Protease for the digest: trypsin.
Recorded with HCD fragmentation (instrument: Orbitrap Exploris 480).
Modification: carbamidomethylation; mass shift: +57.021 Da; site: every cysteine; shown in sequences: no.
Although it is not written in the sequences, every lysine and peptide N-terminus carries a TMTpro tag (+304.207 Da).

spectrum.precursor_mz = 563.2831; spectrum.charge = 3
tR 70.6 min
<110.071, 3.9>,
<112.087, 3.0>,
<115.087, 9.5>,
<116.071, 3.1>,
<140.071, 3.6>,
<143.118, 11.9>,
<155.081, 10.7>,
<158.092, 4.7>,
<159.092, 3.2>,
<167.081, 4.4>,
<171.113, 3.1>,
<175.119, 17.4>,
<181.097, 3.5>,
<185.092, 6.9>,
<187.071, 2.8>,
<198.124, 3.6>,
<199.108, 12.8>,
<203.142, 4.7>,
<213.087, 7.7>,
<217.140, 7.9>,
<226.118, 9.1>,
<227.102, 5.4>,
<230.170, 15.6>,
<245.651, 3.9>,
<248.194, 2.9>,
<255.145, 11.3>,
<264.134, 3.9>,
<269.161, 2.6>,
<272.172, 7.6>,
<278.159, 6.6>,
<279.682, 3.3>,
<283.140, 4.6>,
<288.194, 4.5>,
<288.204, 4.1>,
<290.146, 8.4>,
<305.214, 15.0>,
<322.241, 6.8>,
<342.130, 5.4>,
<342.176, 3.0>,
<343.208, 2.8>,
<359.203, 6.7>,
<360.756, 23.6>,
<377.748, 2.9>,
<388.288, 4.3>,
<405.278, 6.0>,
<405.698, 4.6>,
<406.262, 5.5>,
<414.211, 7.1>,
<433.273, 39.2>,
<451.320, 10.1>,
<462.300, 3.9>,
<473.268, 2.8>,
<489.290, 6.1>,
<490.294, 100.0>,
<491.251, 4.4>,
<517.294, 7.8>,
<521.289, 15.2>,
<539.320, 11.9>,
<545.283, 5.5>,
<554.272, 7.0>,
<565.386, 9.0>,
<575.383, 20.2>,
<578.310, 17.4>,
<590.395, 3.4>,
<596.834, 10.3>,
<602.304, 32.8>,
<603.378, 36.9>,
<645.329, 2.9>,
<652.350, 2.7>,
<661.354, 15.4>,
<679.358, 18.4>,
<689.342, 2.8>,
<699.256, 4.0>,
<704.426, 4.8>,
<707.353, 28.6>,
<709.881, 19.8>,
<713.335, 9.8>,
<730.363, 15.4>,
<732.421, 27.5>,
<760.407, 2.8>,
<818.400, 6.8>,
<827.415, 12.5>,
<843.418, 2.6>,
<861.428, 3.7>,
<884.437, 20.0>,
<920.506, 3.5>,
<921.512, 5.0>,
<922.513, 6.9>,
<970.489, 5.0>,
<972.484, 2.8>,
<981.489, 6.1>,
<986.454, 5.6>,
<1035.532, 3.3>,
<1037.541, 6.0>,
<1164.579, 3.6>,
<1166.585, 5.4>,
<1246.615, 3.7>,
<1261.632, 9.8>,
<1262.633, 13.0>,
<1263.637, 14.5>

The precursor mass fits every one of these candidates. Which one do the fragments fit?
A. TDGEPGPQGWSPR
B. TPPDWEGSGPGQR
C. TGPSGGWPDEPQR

Answer: A, TDGEPGPQGWSPR. Series b and y, matched ions: 16 for A, 2 for B and 2 for C.

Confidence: 99%
Identified fragments:
Imm-R-NH3: 112.087
y1-NH3: 158.092
Imm-W: 159.092
y1: 175.119
y2-NH3: 255.145
y2: 272.172
int. GPQ: 283.140
intact tag: 305.214
y3-NH3: 342.176
y3: 359.203
y7-NH3++: 405.698
b1: 406.262
y7++: 414.211
y9++: 491.251
b2: 521.289
y4: 545.283
b3: 578.310
y5: 602.304
a4: 679.358
b4-H2O: 689.342
b4: 707.353
y6-NH3: 713.335
y6: 730.363
y7: 827.415
b6-H2O: 843.418
b6: 861.428
y8: 884.437
y9: 981.489